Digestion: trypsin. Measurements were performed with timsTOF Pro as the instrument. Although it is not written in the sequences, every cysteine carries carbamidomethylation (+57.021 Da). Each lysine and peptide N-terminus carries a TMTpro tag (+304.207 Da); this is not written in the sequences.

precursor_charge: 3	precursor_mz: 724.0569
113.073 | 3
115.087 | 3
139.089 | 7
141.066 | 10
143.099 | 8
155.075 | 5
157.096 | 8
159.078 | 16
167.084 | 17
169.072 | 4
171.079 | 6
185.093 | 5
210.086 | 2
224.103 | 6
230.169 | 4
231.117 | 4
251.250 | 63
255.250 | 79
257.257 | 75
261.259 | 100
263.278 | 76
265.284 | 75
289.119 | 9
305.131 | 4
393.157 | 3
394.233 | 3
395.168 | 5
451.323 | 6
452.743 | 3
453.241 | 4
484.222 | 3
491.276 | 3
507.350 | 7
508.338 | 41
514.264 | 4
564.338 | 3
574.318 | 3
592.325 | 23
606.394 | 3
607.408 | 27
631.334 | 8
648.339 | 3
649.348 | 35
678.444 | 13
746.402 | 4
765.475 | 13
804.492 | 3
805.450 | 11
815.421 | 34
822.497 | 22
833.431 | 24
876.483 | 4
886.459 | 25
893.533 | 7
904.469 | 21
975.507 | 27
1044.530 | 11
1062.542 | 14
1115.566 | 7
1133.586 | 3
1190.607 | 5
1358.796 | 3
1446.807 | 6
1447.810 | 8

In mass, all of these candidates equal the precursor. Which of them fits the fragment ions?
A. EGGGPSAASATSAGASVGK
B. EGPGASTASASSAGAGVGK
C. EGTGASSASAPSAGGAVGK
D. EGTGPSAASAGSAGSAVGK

D.

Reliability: almost certain
Peak annotations: y2+ = 508.338 | b4+ = 649.348 | b6-H2O+ = 815.421 | y3+ = 607.408 | b8+ = 975.507 | b7-H2O+ = 886.459 | b6+ = 833.431 | b3+ = 592.325 | y6+ = 822.497 | b7+ = 904.469 | b9+ = 1062.542 | y5+ = 765.475 | y4+ = 678.444 | b9-H2O+ = 1044.530 | b4-H2O+ = 631.334 | b10-H2O+ = 1115.566 | y7+ = 893.533 | y1+ = 451.323 | b11+ = 1190.607 | b5+ = 746.402 | b10+ = 1133.586 | y6-H2O+ = 804.492 | a3+ = 564.338 | b3-H2O+ = 574.318 | b2+ = 491.276